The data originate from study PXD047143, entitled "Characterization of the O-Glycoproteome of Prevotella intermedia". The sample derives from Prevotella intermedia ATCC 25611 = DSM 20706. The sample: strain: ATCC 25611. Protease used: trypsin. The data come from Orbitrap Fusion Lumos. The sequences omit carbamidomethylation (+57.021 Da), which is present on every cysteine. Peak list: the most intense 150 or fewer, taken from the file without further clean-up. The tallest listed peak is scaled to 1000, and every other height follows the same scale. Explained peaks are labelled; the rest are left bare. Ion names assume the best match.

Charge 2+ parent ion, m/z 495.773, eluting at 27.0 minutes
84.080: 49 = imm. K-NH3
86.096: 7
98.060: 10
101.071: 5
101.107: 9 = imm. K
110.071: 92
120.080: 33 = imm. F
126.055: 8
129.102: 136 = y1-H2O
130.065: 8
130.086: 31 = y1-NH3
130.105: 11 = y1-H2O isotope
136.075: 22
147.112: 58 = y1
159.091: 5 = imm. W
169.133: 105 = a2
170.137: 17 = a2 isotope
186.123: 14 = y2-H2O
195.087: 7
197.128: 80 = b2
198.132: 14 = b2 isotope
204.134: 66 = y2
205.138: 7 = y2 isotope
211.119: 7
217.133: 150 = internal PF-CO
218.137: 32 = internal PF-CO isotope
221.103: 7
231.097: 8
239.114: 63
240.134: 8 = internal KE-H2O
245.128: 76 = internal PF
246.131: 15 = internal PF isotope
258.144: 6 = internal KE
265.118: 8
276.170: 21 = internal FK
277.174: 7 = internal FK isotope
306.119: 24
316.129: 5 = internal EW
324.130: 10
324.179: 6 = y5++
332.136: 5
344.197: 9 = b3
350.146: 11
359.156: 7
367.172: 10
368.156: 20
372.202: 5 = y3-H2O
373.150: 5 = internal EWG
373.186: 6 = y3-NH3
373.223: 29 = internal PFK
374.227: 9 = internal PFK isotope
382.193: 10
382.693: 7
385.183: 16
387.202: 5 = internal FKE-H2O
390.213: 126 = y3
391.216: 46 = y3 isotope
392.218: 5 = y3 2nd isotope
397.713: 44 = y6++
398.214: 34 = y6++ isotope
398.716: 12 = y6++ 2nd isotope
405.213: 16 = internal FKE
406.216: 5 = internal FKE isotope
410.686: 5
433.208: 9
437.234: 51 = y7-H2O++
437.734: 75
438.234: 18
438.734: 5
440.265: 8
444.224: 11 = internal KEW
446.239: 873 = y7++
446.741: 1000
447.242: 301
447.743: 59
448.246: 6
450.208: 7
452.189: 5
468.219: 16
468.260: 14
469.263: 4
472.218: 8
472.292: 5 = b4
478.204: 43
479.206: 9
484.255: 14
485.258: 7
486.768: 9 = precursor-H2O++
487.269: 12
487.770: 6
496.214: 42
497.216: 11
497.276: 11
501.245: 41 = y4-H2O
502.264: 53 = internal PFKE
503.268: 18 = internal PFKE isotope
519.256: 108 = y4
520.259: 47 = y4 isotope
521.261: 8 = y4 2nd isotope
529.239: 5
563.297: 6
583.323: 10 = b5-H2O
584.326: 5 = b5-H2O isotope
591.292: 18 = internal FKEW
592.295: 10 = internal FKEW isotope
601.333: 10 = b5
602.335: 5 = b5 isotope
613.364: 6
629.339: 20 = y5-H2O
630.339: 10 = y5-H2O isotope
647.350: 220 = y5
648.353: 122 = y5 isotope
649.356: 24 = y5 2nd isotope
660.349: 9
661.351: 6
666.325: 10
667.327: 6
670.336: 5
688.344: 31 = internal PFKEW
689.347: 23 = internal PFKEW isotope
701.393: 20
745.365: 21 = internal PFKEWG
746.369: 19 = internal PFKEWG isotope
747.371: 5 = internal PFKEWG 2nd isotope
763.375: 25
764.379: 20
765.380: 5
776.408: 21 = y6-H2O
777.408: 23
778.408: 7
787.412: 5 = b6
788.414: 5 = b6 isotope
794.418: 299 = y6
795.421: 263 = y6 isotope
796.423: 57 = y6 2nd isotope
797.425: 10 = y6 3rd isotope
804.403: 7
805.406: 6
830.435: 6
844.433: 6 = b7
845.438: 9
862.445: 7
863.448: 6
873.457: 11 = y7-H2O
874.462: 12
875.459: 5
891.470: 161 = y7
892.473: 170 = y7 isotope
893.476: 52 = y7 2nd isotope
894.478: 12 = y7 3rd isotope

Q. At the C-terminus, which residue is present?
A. That is lysine (K).

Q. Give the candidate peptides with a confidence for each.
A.
1. VPFKEWGK - 0.99